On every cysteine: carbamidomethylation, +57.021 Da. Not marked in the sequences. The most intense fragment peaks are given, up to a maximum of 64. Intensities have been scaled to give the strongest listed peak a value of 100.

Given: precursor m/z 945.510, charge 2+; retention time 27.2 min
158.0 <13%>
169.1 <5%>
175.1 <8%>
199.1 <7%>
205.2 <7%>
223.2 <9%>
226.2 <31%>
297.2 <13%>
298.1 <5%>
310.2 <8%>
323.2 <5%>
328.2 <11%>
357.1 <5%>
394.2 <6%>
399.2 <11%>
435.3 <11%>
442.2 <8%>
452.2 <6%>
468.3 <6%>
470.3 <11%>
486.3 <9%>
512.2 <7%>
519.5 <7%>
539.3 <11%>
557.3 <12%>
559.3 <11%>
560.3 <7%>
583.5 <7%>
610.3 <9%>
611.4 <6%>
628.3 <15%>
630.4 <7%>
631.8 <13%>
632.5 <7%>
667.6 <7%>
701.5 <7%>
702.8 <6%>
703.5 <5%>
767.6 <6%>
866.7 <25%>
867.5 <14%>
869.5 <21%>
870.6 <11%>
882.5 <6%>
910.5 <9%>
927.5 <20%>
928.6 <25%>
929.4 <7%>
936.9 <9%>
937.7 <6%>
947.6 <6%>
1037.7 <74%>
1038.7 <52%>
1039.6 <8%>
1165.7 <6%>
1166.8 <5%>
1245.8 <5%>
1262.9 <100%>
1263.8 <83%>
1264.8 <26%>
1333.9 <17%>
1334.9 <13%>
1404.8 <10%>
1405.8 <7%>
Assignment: ASPTEAAPKPAPAAAPVTSR
Confidence: 99%
PTMs: none | Calculated monoisotopic mass: 1889.0007 Da | Share of listed intensity explained: 66% | Organism: Trypanosoma brucei
Assignments: y13 1262.9, y13 isotope 1263.8, y11 1037.7, y11 isotope 1038.7, y18^2 866.7, y9 869.5, y14 1333.9, b7 628.3, y14 isotope 1334.9, y13^2 631.8, y1-NH3 158.0, b6 557.3, y9 isotope 870.6, y5 559.3, b6-H2O 539.3, y15 1404.8, b7-H2O 610.3, prec-H2O^2 936.9, y19^2 910.5, b5 486.3, y1 175.1, y6 630.4, y7 701.5, y14^2 667.6, y15 isotope 1405.8, y11^2 519.5, y12^2 583.5, y12 1165.7, b5-H2O 468.3, y16^2 767.6, y13-NH3 1245.8, y12 isotope 1166.8, b4 357.1

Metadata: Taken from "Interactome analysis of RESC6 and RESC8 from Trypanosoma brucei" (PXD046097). This sample is of Trypanosoma brucei origin. Proteolytic enzyme: trypsin. The instrument in this experiment was Orbitrap Fusion Lumos; ions were fragmented by HCD. Fragment masses are of low resolution, good to about 0.5 m/z.